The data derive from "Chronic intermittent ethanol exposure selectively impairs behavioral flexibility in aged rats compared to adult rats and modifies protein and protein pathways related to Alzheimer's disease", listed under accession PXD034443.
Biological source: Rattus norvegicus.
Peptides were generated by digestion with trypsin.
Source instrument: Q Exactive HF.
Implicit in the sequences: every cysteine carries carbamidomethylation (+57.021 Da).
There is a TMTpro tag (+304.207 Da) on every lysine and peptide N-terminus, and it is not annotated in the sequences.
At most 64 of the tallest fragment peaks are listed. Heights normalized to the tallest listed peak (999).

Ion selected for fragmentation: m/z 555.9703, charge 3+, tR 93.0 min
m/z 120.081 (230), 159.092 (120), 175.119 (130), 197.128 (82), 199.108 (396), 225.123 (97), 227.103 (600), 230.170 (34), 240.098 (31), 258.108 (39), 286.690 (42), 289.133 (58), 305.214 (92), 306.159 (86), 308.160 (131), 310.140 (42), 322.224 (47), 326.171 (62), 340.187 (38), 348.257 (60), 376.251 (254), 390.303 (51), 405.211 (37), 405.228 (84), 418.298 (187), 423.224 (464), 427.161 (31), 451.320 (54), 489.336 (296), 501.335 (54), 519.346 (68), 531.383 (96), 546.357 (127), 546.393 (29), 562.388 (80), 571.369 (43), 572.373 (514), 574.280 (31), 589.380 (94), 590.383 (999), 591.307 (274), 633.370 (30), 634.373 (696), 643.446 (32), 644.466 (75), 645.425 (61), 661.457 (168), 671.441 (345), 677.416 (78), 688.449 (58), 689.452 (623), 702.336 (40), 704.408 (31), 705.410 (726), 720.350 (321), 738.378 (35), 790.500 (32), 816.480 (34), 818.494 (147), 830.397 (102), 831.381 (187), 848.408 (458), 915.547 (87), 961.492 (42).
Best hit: ITDAIQEWVMR - 99%
Formula: C68[13C]7H121N17[15N]2O21S
Intensity explained: 38%
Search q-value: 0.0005
From protein: CTP synthase (Ctps1, A0ABK0L143)
Protein positions: 129-139
Organism: Rattus norvegicus
Neutral mass: 1664.889 Da
Order taken from the database: none
Ions assigned:
W immonium 159.092
y1 175.119
y2-NH3 289.133
cleaved tag 305.214
y2 306.159
a1 390.303
y3 405.228
b1 418.298
b2-H2O 501.335
b2 519.346
y9(2+) 574.280
y4 591.307
b3 634.373
a4 677.416
y5-H2O 702.336
b4 705.410
y5 720.350
a5 790.500
b5 818.494
y6-H2O 830.397
y6-NH3 831.381
y6 848.408
y7 961.492